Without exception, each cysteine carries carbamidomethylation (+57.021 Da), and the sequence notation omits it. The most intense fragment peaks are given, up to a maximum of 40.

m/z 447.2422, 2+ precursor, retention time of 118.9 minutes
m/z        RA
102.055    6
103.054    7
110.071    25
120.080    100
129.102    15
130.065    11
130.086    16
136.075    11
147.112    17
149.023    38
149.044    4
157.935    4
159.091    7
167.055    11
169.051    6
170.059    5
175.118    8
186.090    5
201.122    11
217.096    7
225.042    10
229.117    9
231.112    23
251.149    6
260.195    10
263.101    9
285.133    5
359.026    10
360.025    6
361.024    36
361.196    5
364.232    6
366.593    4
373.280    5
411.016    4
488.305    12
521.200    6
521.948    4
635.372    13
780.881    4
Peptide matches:
  [Gln->pyro-Glu]-QFFDLLK 0.99
Chemical formula: C45H64N8O11
Error: +0.4 ppm
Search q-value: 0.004
Neutral mass: 892.470 Da
Residues whose order the peaks leave open: Q1-F2
Assigned peaks: imm F 120.080 | y1-H2O 129.102 | y1-NH3 130.086 | y1 147.112 | internal DL-CO 201.122 | internal DL 229.117 | a2 231.112 | y2 260.195 | internal FD 263.101 | y3 373.280 | y4 488.305 | b4 521.200 | y5 635.372

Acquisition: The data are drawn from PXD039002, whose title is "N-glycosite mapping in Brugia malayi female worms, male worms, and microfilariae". Sampled organism(s): Brugia malayi. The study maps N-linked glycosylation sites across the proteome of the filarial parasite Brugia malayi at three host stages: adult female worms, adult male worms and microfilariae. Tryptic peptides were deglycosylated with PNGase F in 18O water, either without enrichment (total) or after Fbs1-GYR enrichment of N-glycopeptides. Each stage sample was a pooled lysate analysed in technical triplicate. Worm lysis in SDS/DTT, FASP trypsin digestion, optional Fbs1-GYR N-glycopeptide enrichment, PNGase F deglycosylation in 18O water; nanoLC C18 (Aurora 25 cm) 180 min gradient, Q Exactive, top-10 stepped-energy HCD, technical triplicates. Sample conditions: material: microfilariae; time: microfilariae; treatment: PNGase F deglycosylation in 18O water; extract: total tryptic peptides (no enrichment). enzyme=trypsin. Spectra from Q Exactive, fragmentation method HCD.